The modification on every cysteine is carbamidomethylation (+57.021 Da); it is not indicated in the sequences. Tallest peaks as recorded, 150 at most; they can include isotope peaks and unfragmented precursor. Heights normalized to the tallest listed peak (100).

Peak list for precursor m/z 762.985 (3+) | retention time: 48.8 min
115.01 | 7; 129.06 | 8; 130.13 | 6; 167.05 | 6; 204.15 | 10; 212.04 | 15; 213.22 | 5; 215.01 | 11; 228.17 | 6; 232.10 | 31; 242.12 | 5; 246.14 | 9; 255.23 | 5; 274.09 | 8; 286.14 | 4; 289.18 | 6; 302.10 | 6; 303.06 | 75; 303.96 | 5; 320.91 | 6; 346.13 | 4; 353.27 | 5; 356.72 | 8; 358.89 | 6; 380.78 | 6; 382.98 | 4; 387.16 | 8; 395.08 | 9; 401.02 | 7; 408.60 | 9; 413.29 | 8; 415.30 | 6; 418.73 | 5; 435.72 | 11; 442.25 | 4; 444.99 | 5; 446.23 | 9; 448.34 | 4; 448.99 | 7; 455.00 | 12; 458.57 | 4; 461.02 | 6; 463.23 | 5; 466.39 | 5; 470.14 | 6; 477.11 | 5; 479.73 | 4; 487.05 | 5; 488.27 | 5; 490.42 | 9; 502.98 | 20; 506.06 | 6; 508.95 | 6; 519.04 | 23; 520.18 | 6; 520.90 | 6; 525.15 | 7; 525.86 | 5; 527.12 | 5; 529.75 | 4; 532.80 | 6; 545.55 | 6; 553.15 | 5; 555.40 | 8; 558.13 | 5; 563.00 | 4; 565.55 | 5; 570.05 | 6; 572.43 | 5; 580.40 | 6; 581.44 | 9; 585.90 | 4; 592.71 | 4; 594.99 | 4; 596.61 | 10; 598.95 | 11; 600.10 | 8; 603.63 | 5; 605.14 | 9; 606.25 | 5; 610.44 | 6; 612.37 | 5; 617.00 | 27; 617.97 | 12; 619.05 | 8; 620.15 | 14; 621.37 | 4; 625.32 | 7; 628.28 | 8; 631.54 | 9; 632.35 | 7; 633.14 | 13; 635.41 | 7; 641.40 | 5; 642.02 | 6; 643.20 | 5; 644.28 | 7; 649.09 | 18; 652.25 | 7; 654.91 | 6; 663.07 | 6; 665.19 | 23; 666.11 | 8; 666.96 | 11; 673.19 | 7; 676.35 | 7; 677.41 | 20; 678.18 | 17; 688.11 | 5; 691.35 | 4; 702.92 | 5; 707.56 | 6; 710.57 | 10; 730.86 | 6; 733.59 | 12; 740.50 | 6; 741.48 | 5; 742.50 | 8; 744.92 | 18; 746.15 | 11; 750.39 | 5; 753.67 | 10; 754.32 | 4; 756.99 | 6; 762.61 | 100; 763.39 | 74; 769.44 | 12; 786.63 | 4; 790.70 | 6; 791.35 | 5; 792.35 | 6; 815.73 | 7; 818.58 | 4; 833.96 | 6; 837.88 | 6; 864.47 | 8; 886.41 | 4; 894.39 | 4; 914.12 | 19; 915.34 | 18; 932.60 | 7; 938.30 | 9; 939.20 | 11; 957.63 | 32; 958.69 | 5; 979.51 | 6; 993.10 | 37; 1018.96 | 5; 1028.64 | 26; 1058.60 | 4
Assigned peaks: y3 +CRK 463.23, y5 +AA 605.14, y7 +CV 864.47, y8 +D 979.51, y10++ +ME 620.15, y12++ +GG 677.41, y14++ +AL 769.44, y16++ +CE 914.12, y17++ +S 957.63, y19++ +AA 1028.64, b2 +AC 232.10, b5 +AAS 461.02, b13++ 654.91, y1-H2O 129.06, y2 or b3 303.06, y18++ or b19++ 993.10, y5 13C 606.25
Possible peptides: {"ACAASCEALGGMEDCVAACRK": "near certain"}
Mods: only the fixed ones | Calculated mass: 2285.9320 Da | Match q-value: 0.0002 | Order taken from the database: A1-C2, C6-E7, A8-L9, M12-E13, C15-V16, C19-K21

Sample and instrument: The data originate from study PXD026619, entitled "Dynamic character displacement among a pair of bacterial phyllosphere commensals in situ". Organisms in this study: Rhizobium sp. Leaf68 and Sphingomonas sp. Leaf257. Protease used: trypsin. Spectra from Orbitrap Fusion, fragmentation method HCD. Fragments were measured at unit resolution, so match them within 0.5 m/z.